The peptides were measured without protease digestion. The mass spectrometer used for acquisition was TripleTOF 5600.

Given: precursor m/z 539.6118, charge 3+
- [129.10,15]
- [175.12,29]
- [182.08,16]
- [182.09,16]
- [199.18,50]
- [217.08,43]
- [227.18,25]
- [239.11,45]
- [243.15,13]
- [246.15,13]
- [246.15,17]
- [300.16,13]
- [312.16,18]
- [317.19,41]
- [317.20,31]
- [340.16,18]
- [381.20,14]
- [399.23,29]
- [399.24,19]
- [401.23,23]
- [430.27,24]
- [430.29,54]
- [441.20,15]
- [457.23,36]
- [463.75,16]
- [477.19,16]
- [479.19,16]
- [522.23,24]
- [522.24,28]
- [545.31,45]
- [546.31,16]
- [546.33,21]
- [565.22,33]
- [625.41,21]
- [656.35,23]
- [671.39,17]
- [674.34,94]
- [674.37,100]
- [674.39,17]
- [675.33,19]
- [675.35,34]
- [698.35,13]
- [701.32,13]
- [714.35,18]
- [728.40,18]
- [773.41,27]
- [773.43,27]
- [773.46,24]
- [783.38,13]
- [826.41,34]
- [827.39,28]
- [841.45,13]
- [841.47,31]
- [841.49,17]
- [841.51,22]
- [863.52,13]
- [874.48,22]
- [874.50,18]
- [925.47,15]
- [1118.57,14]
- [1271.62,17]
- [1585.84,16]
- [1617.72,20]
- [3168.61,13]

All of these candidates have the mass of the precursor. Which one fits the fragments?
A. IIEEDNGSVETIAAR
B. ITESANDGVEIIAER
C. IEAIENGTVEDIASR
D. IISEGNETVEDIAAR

D, which is IISEGNETVEDIAAR. Matching the b and y ions to the spectrum gives 6 for A, 1 for B, 1 for C and 9 for D.

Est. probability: 99%
Peak labels:
175.12	y1
246.15	y2
317.19	y3
430.27	y4
545.31	y5
674.34	y6
773.41	y7
874.48	y8
227.18	b2
300.16	y3-NH3
656.35	y6-H2O
826.41	b8-H2O
827.39	b8-NH3
925.47	b9-H2O
199.18	a2
457.23	int VEDI